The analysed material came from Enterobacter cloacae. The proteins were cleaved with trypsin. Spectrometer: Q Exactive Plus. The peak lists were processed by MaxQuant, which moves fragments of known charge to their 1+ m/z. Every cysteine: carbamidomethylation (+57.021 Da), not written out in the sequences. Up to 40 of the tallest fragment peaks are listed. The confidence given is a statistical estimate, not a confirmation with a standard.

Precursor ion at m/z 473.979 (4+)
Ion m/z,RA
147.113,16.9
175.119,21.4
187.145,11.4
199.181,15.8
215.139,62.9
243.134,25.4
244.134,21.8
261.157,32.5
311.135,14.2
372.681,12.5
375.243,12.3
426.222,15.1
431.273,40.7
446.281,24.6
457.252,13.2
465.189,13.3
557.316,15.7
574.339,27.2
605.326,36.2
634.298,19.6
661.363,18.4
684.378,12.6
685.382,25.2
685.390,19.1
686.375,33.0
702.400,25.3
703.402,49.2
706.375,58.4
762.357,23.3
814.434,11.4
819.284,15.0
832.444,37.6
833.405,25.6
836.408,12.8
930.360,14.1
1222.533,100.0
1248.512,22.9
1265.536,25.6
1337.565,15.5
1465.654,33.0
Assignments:
- 175.119: y1
- 426.222: y4
- 1222.533: y10
- 1337.565: y11
- 1465.654: y12
Match: (carb)-GTLIKDPCNKCHGHGR
Assignment confidence: 0.20
Other possibilities: GTLIK(carb)DPCNKCHGHGR 0.15
Too few site-determining ions to place the modification firmly.